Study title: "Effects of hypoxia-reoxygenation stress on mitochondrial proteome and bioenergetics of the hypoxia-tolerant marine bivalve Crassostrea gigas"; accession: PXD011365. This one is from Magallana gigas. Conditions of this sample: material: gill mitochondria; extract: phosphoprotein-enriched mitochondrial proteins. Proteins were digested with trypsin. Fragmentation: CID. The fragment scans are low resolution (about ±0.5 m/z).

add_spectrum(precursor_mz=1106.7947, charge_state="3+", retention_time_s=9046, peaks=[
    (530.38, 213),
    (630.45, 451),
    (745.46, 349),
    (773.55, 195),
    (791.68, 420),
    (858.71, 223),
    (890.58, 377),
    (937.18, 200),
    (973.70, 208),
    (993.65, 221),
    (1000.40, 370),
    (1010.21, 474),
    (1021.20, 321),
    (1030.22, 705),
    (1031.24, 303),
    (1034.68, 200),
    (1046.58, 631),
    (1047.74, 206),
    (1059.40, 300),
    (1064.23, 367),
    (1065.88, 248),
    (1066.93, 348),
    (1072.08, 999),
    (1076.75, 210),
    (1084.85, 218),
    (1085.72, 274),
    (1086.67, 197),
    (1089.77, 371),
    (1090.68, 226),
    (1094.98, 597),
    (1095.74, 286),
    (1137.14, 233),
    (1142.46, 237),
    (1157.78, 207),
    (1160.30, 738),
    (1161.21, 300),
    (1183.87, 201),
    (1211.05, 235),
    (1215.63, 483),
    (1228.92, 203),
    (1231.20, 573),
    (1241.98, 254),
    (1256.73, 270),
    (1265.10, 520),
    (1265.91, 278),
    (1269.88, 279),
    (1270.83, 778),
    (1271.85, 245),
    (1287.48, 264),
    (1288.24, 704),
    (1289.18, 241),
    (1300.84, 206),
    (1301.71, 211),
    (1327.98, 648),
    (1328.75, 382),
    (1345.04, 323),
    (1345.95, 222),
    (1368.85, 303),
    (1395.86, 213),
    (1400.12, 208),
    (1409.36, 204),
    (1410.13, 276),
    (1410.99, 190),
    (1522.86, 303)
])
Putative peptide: [+42.0106]-SEQDYDGYMEGEEEWDREGLLDPAWEK [0.90]
Chemical formula: C144H200N34O55S
Explained intensity: 34%
Bond coverage: 11 of 26
Species: Magallana gigas
Measured neutral mass: 3317.362 Da
Order taken from the database: E2-D4, D6-G7, G11-R17, E18-L20, P23-K27
Interpreted peaks: 630.45 y5; 745.46 y6; 858.71 y7; 937.18 y15++ or b15-H2O++; 1000.40 b8; 1021.20 y25+++ or y17-H2O++; 1030.22 y17++; 1064.23 y26+++; 1085.72 y18-H2O++; 1094.98 y18++; 1137.14 b18-H2O++; 1157.78 y10; 1160.30 y19++; 1231.20 b20++; 1241.98 y20++; 1287.48 b21++; 1327.98 y22++; 1345.04 b22++; 1409.36 y23++